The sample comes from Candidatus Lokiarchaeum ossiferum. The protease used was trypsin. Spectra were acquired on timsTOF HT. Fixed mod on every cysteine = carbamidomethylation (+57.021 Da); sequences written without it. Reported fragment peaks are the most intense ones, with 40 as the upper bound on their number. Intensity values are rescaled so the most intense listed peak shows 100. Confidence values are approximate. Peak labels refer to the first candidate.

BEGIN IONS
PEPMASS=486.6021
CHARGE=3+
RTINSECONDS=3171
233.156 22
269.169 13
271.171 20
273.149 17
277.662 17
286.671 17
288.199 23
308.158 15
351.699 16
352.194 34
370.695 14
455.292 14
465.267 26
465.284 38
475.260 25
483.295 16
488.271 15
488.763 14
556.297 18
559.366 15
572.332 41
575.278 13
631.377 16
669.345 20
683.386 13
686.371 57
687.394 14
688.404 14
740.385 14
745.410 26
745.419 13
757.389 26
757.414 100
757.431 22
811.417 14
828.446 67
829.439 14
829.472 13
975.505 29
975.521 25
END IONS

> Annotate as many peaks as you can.
y2 +LR (288.199); y4 +FH (572.332); y4++ (286.671); y5 +N (686.371); y6 +A (757.414); y7 +A (828.446); y8 +F (975.521); y8++ (488.271); b5 (483.295); y5-NH3 (669.345); y6-NH3 (740.385); y6-NH3++ (370.695); y7-NH3 (811.417); b4-H2O (352.194); b5-H2O (465.284); b7-H2O (683.386)

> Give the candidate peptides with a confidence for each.
QALGIFAANFHLR - very high

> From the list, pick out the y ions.
y2, y4, y5, y6, y7 and y8.